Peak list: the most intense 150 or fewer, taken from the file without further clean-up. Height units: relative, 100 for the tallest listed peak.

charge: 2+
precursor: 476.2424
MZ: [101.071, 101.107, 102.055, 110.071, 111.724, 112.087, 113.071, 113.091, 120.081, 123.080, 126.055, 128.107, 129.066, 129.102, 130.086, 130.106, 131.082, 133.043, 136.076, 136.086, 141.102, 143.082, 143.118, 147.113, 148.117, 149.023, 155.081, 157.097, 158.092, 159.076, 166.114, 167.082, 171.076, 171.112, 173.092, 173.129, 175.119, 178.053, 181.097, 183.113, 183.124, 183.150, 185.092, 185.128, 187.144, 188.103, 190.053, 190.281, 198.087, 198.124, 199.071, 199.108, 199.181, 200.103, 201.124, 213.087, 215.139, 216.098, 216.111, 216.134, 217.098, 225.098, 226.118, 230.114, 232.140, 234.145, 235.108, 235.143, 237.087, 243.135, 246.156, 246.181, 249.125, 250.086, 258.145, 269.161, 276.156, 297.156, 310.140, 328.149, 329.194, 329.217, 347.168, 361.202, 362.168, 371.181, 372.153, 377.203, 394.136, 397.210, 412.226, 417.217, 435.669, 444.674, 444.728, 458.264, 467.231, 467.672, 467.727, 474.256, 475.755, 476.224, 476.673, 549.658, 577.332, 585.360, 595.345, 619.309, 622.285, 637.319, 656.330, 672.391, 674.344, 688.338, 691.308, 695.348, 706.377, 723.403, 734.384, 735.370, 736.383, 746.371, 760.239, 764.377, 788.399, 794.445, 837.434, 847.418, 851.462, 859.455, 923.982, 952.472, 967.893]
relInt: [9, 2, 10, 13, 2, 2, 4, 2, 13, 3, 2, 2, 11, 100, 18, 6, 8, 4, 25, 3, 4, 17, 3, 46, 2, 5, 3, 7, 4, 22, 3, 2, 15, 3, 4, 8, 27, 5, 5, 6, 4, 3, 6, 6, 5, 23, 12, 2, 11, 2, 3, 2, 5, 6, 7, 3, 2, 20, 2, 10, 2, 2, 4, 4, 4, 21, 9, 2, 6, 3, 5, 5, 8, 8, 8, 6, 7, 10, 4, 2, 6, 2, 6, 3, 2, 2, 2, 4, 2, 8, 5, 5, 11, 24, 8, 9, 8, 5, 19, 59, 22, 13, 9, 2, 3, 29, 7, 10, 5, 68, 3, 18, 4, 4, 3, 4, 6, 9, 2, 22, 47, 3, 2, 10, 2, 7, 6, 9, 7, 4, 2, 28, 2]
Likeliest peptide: NTVYPTEK (0.99)
Modified residues: none
Elemental formula: C42H66N10O15
Mass error: -0.7 ppm
Cleavages seen: 7 of 7
Residues whose order the peaks leave open: none
Fragment assignments:
| m/z | ion |
|---|---|
| 147.113 | y1 |
| 276.156 | y2 |
| 377.203 | y3 |
| 474.256 | y4 |
| 637.319 | y5 |
| 736.383 | y6 |
| 837.434 | y7 |
| 216.098 | b2 |
| 129.102 | y1-H2O |
| 130.086 | y1-NH3 |
| 258.145 | y2-H2O |
| 619.309 | y5-H2O |
| 198.087 | b2-H2O |
| 199.071 | b2-NH3 |
| 297.156 | b3-H2O |
| 188.103 | a2 |
| 467.727 | precursor-NH3 2+ |
| 310.140 | int PTE-H2O |
| 328.149 | int PTE |
| 362.168 | int YPT |
| 101.107 | Imm-K |
| 102.055 | Imm-E |
| 136.076 | Imm-Y |
| 130.106 | y1-H2O M+1 |
| 148.117 | y1 M+1 |

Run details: The biological material was derived from Nicotiana benthamiana. Sample conditions: material: leaf nuclear fractions and isolated Cajal bodies; extract: fluorescence-activated sorted nuclei and particles, crosslink reversed; method: label-free, Orbitrap Exploris 480, top20 HCD; pooled peak list. enzyme=trypsin. Processing: isotope clusters collapsed and converted to charge 1; other peaks left as measured.